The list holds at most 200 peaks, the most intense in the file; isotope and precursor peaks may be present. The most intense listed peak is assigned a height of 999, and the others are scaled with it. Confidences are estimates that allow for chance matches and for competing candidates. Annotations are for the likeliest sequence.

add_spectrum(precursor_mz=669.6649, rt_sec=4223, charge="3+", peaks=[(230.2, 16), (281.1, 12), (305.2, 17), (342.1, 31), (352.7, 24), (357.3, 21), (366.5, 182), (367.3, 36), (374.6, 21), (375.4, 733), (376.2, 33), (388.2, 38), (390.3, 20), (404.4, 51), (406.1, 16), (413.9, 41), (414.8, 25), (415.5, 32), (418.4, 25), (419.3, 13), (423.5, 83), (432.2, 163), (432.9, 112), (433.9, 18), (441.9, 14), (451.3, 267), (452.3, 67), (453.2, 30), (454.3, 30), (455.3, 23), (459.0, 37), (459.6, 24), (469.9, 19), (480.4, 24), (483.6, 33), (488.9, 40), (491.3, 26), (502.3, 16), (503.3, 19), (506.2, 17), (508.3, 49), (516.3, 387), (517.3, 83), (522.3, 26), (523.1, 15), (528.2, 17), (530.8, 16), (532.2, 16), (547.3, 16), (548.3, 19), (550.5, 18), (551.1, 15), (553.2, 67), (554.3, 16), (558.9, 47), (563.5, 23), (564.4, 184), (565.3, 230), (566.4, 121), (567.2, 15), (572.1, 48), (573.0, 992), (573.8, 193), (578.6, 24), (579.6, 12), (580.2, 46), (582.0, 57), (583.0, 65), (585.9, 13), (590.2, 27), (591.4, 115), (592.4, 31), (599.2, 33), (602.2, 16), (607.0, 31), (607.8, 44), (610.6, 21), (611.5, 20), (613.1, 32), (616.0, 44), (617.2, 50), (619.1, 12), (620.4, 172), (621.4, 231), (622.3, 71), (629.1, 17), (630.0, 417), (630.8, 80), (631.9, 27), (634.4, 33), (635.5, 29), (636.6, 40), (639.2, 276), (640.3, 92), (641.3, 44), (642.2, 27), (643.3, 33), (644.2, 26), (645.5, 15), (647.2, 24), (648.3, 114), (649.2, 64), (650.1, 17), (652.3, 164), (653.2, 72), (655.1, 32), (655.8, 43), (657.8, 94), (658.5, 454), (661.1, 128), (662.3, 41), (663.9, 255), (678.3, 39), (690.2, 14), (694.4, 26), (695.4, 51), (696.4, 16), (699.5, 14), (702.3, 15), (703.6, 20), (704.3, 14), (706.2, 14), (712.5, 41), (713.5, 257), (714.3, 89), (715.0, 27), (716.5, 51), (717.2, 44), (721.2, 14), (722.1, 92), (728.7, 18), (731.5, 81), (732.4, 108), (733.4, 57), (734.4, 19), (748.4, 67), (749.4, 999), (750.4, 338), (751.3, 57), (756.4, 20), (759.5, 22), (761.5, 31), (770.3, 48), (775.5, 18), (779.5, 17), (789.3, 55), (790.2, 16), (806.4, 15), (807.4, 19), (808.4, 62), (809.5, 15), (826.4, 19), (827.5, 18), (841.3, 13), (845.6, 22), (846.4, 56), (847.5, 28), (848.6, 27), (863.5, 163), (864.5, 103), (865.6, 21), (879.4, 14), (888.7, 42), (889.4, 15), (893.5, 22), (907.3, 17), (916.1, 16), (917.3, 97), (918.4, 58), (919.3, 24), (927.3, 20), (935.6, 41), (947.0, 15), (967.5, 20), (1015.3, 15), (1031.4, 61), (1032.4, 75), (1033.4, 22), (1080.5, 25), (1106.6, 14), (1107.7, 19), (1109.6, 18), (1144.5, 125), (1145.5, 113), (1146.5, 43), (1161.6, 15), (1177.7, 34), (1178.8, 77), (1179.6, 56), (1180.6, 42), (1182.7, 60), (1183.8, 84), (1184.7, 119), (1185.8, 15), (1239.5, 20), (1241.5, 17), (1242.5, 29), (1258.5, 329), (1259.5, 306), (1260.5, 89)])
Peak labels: 451.3 (y(1) +K[TMTpro]) | 565.3 (y(2) +N) | 652.3 (y(3) +S) | 749.4 (y(4) +P) | 375.4 (y(4) 2+) | 863.5 (y(5) +N) | 432.2 (y(5) 2+) | 454.3 (b(1) +[TMTpro]-C[Methylthio]) | 553.2 (b(2) +V) | 789.3 (b(4) +SC[Methylthio]) | 917.3 (b(5) +Q) | 1031.4 (b(6) +N) | 516.3 (b(6) 2+) | 1144.5 (b(7) +L) | 573.0 (b(7) 2+) | 1258.5 (b(8) +N) | 630.0 (b(8) 2+) | 722.1 (b(10) 2+ +PS) | 634.4 (y(3)-H2O) | 731.5 (y(4)-H2O) | 732.4 (y(4)-NH3) | 663.9 (p-H2O 3+) | 452.3 (y(1) isotope) | 554.3 (b(2) isotope) | 653.2 (y(3) isotope) | 733.4 (y(4)-NH3 isotope) | 750.4 (y(4) isotope) | 790.2 (b(4) isotope) | 864.5 (y(5) isotope) | 918.4 (b(5) isotope) | 1145.5 (b(7) isotope) | 1259.5 (b(8) isotope)
Call: [TMTpro]-C[Methylthio]VSC[Methylthio]QNLNPSNK[TMTpro]
Posterior probability: 0.99
Calculated monoisotopic mass: 2005.9703 Da
Matched intensity: 48%
Bond coverage: 10 of 11
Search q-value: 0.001
Species: Homo sapiens
Observed mass: 2005.973 Da

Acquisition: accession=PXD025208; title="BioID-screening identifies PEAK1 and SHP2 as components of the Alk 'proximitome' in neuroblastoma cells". The sample was prepared from Homo sapiens. Conditions of this sample: strain: neuroblastoma cell line expressing inducible ALK-BirA*; material: cells; extract: streptavidin pull-down of biotinylated proteins. Digest: trypsin. Instrument: Orbitrap Fusion Lumos, CID. Expect fragment mass errors of up to 0.5 m/z.